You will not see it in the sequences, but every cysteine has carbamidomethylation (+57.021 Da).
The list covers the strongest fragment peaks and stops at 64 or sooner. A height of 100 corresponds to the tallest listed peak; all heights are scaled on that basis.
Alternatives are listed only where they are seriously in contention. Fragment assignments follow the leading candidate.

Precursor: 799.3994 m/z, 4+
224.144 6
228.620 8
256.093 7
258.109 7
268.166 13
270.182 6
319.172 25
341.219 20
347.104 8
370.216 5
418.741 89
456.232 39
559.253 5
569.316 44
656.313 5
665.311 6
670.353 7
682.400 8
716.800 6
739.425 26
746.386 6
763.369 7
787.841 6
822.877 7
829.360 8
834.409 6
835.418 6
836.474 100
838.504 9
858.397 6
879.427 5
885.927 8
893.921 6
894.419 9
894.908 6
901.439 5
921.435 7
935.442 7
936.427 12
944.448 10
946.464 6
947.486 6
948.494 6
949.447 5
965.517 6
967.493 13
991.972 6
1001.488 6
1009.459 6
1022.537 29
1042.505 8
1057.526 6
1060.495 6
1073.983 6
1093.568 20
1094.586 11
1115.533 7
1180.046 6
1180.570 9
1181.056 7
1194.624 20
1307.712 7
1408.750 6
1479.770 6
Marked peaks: [(228.62, "y4(2+)"), (258.11, "internal AGE"), (268.17, "internal PGI"), (270.18, "b3"), (319.17, "y3"), (347.10, "internal GCE"), (370.22, "y7(2+)"), (418.74, "y8(2+)"), (456.23, "y4"), (559.25, "b5"), (569.32, "y5"), (656.31, "b6"), (682.40, "y6"), (739.43, "y7"), (822.88, "b16(2+)"), (836.47, "y8"), (858.40, "b17(2+)"), (893.92, "b18(2+)"), (894.42, "b18(2+) isotope"), (921.44, "b9"), (935.44, "b19-18(2+)"), (944.45, "b19(2+)"), (948.49, "y9-17"), (965.52, "y9"), (991.97, "b20-18(2+)"), (1022.54, "y10"), (1042.51, "b21-18(2+)"), (1093.57, "y11"), (1115.53, "b23(2+)"), (1180.05, "b24(2+)"), (1194.62, "y12"), (1307.71, "y13"), (1408.75, "y14"), (1479.77, "y15")]
Ranking:
#1 LVGCEPAGHGIETGEHAATLTAGEPGILHGSR (confidence 99%)
Theoretical neutral mass: 3193.5575 Da
Error: +3.5 ppm
Explained intensity: 72%
Bond coverage: 18 of 31
Protein match: tryptophan synthase (trpB, A0MZ12)
Taxon: Streptomyces peucetius
Order not fixed by the main ion series: L1-G3, C4-E5, A7-H9, G10-H16, G30-R32

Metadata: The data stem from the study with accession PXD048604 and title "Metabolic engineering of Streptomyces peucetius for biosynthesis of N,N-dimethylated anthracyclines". The biological material was derived from Streptomyces peucetius subsp. caesius. The proteins underwent trypsin digestion. Acquisition details: instrument Q Exactive HF, fragmentation HCD.